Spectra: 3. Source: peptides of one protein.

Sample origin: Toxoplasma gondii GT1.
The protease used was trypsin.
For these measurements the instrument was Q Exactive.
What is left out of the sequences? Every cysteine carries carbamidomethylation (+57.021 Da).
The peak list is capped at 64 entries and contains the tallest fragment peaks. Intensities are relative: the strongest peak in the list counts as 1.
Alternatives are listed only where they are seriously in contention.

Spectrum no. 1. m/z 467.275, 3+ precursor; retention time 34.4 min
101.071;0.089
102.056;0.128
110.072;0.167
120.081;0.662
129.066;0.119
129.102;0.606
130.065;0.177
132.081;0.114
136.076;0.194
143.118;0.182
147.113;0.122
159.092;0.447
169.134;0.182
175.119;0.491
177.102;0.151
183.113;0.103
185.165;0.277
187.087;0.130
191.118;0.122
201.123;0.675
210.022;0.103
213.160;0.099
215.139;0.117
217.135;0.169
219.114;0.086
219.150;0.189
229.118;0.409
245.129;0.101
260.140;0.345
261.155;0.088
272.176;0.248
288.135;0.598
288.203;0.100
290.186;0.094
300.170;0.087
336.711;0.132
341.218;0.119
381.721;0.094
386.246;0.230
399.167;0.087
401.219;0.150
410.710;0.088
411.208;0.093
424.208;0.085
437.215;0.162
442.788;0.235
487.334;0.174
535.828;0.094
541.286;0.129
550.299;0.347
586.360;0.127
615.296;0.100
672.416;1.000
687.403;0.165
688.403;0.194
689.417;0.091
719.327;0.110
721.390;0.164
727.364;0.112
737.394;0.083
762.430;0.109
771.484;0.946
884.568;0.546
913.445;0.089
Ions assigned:
ion	m/z
y1 +R	175.119
y4 +ALK	487.334
y6 +GQ	672.416
y6++	336.711
y7 +V	771.484
y7++	386.246
y8 +I	884.568
y8++	442.788
y9++ +W	535.828
b2 +VE	229.118
a2	201.123
internal TWI	401.219
Imm-Q	101.071
Imm-E	102.056
Imm-W	159.092
What it could be: {"VETWIVGQALKR": "99%"}

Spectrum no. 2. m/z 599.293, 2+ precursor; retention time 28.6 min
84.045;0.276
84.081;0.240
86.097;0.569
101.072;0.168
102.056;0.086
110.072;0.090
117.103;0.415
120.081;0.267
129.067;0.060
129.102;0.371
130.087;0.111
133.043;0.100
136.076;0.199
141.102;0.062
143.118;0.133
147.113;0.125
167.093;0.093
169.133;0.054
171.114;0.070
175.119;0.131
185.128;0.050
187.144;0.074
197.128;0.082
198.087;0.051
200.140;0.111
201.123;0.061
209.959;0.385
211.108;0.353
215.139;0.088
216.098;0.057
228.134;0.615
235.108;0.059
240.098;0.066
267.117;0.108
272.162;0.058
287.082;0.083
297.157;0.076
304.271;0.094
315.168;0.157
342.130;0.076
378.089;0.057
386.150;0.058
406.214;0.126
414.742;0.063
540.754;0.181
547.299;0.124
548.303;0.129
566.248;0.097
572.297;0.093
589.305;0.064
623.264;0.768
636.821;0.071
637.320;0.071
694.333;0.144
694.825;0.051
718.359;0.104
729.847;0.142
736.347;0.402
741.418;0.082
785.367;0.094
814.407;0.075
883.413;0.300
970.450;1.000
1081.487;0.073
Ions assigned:
ion	m/z
y1 +K	147.113
y3 +CV	406.214
y4 +C	566.248
y5 +G	623.264
y6 +I	736.347
y7 +F	883.413
y8 +S	970.450
b2 +VQ	228.134
b3 +S	315.168
y1-H2O	129.102
y1-NH3	130.087
y9-NH3	1081.487
y9-H2O++	540.754
b2-NH3	211.108
b3-H2O	297.157
a2	200.140
internal IG-CO	143.118
internal IG	171.114
internal QS-H2O	198.087
internal QS	216.098
internal SF	235.108
internal GCC	378.089
Imm-Q-NH3	84.045
Imm-K-NH3	84.081
Imm-L/I	86.097
Imm-Q	101.072
Imm-F	120.081
Imm-C(cam)	133.043
What it could be: {"VQSFIGCCVK": "99%"}

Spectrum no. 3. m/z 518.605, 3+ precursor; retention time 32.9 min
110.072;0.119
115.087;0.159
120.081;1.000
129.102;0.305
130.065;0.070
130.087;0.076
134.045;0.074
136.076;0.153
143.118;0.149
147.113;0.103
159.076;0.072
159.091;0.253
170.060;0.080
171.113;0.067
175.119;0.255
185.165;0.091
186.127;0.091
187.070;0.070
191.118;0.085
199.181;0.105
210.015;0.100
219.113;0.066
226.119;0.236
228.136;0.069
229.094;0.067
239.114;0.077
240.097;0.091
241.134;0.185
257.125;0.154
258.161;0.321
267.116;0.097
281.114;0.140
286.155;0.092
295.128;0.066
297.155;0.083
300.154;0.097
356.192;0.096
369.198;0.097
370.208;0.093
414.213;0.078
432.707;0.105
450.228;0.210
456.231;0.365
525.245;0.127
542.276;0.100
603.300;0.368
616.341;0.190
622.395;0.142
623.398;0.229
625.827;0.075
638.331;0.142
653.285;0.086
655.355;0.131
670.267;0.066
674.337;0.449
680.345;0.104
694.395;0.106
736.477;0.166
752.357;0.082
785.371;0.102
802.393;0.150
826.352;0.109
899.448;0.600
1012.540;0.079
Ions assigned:
ion	m/z
y1 +R	175.119
y3 +GH	369.198
y4 +S	456.231
y5 +F	603.300
y6 +A	674.337
y7 +Q	802.393
y8 +P	899.448
y8++	450.228
y9 +L	1012.540
b2 +WV	286.155
b3 +Q	414.213
b4 +Q	542.276
b5 +L	655.355
y7-NH3	785.371
y11-H2O++	625.827
b4-NH3	525.245
b5-NH3	638.331
a2	258.161
internal AF-CO	191.118
internal AF	219.113
internal PQ	226.119
internal VQ	228.136
internal QQ	257.125
internal PQA	297.155
internal VQQ	356.192
internal QQL	370.208
Imm-H	110.072
Imm-F	120.081
Imm-W	159.091
What it could be: {"WVQQLPQAFSGHR": "99%"}

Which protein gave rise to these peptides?
Phosphotransferase enzyme family protein (TGGT1_320630, A0A125YIW2).

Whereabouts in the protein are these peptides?
VQSFIGCCVK (115-124), VETWIVGQALKR (259-270), WVQQLPQAFSGHR (310-322).

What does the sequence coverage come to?
Together they cover 35 out of 630 residues (6%).